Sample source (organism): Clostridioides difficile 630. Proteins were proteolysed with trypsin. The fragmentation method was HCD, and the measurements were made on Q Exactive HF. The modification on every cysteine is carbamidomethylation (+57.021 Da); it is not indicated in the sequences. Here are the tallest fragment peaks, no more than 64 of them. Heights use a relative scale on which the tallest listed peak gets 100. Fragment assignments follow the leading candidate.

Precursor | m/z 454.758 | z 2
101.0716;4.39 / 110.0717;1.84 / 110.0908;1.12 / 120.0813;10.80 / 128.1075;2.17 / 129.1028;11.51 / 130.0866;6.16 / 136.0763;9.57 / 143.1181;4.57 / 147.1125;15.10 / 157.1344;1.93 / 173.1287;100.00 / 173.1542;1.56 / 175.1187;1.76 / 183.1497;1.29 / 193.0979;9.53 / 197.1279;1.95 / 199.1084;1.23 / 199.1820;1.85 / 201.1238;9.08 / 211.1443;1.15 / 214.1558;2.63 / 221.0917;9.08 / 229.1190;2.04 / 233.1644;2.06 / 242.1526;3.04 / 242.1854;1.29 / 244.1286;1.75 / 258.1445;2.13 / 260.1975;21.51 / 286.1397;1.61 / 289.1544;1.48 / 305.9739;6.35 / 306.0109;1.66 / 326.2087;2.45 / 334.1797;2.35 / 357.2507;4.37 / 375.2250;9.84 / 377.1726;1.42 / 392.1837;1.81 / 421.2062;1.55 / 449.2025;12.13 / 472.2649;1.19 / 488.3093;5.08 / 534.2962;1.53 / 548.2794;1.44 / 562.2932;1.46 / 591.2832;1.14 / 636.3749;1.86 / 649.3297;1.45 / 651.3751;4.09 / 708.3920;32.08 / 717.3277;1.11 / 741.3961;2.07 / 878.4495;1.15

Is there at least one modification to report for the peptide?
No reportable modification.

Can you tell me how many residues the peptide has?
8 residues in total.

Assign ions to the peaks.
y1-H2O	129.1028
y1-NH3	130.0866
Y immonium	136.0763
y1	147.1125
a2	173.1287
int(GY-CO)	193.0979
b2	201.1238
int(GY)	221.0917
int(ID)	229.1190
y2-H2O	242.1854
b3	258.1445
y2	260.1975
int(LGY)	334.1797
y3	375.2250
int(YID)	392.1837
b4	421.2062
int(GYID)	449.2025
y4	488.3093
b5	534.2962
b6	649.3297
y5	651.3751
y6	708.3920

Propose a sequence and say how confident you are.
SLGYIDLK, 0.99

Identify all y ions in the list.
y1, y2, y3, y4, y5 and y6.